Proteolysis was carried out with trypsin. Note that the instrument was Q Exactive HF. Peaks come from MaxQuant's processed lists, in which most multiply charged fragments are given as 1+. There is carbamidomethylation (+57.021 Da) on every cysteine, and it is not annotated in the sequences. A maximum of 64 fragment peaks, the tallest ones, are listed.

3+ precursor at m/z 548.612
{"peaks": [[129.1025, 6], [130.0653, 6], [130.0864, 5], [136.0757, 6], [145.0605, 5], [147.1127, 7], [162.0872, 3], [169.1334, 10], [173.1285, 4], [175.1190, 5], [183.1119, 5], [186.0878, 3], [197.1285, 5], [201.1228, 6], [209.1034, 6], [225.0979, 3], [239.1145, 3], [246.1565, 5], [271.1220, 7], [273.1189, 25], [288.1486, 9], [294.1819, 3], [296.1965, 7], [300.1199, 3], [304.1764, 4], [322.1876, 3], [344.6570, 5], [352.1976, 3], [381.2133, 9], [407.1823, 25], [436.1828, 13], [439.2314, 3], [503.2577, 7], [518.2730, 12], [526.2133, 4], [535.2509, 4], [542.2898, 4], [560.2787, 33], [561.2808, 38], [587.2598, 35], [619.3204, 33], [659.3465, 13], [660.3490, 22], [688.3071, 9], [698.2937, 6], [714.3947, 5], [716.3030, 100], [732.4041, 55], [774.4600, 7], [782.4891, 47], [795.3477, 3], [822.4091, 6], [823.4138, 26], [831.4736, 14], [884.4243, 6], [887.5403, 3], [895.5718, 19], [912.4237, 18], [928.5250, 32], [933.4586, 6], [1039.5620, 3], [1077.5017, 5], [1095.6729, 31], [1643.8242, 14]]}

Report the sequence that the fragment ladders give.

Precursor at m/z 548.612 and 3+, hence neutral mass 1642.814 Da.

y-ion series, C-terminus onward, starting at 19.018 (water plus a proton):
y1 147.1127: +128.0949 = K
y2 294.1819: +147.0692 = F
y3 381.2133: +87.0314 = S
y4 518.2730: +137.0597 = H
y5 619.3204: +101.0474 = T
y6 732.4041: +113.0837 = L/I
y7 831.4736: +99.0695 = V
y8 928.5250: +97.0514 = P
Spacing between the final y ion and MH+: 715.30 = a stretch that the mass alone does not identify

The b-ion series, read from the N-terminus, with a start of 1.007 (one proton):
b2 288.1486: +287.1413 = a gap that may be M + R, or T + W (this step gives no order)
b 587.2598: +299.1112 = a stretch that the mass alone does not identify
b 716.3030: +129.0432 = E
b 912.4237: +196.1207 = a gap that may be P + V (this step gives no order)

From these steps alone: [gap 287.1413][gap 299.1112]EPVLTHSFK. Any L could be I.

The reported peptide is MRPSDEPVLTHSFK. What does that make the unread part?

The gap of 287.1413 is MR, calculated 287.142.
The gap of 299.1112 is PSD, calculated 299.112.
Peptide mass: 1642.814 Da (calculated).

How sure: 0.99
Assigned peaks:
mz,ion
129.1025,y1-H2O
130.0864,y1-NH3
147.1127,y1
169.1334,int. PV-CO
197.1285,int. PV
225.0979,int. HS
239.1145,int. TH
271.1220,b2-NH3
288.1486,b2
294.1819,y2
300.1199,int. PSD
352.1976,int. LTH
381.2133,y3
407.1823,b7++
439.2314,int. LTHS
518.2730,y4
526.2133,int. PSDEP
587.2598,b5
619.3204,y5
688.3071,a6
698.2937,b6-H2O
714.3947,y6-H2O
716.3030,b6
732.4041,y6
795.3477,b7-H2O
822.4091,p++
831.4736,y7
884.4243,a8
912.4237,b8
928.5250,y8
1039.5620,y9-H2O
1643.8242,p